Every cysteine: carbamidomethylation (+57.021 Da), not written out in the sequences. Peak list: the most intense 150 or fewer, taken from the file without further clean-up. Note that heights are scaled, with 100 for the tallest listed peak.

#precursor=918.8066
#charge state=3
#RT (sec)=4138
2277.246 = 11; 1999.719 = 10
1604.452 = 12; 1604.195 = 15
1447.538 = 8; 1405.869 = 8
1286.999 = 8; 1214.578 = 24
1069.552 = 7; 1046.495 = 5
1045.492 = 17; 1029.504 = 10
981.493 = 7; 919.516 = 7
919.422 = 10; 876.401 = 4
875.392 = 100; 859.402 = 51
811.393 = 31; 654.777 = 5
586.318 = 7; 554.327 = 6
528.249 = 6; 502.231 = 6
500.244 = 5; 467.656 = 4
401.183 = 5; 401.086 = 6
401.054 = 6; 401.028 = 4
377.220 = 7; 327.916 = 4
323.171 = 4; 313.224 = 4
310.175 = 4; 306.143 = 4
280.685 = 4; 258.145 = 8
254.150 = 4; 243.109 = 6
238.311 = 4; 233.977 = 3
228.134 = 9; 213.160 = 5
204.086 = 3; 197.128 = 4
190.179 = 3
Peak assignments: y2+ +YK at 310.175 | y4+ +SM at 528.249 | y7+ +PSF at 859.402 | y9+ +GL at 1029.504 | y11+ +NA at 1214.578 | y21++ at 1069.552 | internal NAG at 243.109 | internal GPV at 254.150 | internal SVA at 258.145
Rank 1: ALM[+15.9949]DAVATKGPVSVAINAGLPSFSMYK
Match confidence: 60%
Alternatives: none in contention
Measured neutral mass: 2753.398 Da

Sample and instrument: This sample is of Schistosoma mansoni origin. Digest: trypsin.